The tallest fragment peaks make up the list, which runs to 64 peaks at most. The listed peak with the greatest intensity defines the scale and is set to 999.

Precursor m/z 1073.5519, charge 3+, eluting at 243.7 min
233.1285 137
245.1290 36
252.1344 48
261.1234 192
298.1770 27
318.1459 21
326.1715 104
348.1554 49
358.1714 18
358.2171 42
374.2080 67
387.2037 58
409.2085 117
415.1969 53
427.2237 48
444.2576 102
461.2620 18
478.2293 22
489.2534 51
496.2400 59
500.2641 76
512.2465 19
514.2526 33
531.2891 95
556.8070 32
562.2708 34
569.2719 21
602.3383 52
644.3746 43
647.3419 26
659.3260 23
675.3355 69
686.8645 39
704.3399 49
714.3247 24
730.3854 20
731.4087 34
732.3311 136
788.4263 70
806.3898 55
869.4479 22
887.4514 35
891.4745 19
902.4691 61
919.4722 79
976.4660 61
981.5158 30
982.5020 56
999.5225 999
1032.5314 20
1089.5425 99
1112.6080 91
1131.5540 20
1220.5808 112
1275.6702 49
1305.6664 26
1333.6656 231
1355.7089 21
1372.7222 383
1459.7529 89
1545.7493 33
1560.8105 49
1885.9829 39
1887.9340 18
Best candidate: GPPYPGYPFIMIPDLTSPYLPNGSLSPTAR (prob. 99%)
Mods: none
Molecular formula: C151H224N34O42S
Precursor mass error: +5.6 ppm
Intensity explained: 86%
Taxon: Homo sapiens
Precursor neutral mass: 3217.634 Da
Order not fixed by the main ion series: G1-P3, P8-F9, P13-D14, P27-R30
Annotated peaks:
- 233.13: internal-PY-CO
- 245.13: internal-PF
- 252.13: b(3)
- 261.12: internal-PY
- 298.18: internal-LSP
- 318.15: internal-YPG
- 326.17: internal-IPD
- 348.16: internal-SPY
- 358.22: internal-IMI
- 374.21: internal-PYL
- 387.20: a(4)
- 415.20: b(4)
- 444.26: y(4)
- 489.25: internal-PFIM
- 500.26: y(10)(2+)
- 512.25: b(5)
- 514.25: internal-PDLTS
- 531.29: y(5)
- 556.81: y(11)(2+)
- 562.27: internal-PGYPF
- 569.27: b(6)
- 602.34: internal-PFIMI
- 644.37: y(6)
- 686.86: y(13)(2+)
- 704.34: a(7)
- 714.32: b(7)-H2O
- 730.39: y(14)(2+)
- 731.41: y(7)
- 732.33: b(7)
- 788.43: y(8)
- 902.47: y(9)
- 976.47: b(9)
- 981.52: y(10)-H2O
- 982.50: y(10)-NH3
- 999.52: y(10)
- 1089.54: b(10)
- 1112.61: y(11)
- 1220.58: b(11)
- 1275.67: y(12)
- 1305.67: a(12)
- 1333.67: b(12)
- 1372.72: y(13)
- 1459.75: y(14)
- 1545.75: b(14)
- 1560.81: y(15)
- 1885.98: y(18)

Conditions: The sample derives from Homo sapiens. Recorded for this sample: material: cell line; strain: OVCAR5. Digestion enzyme: trypsin. The fragmentation method was HCD.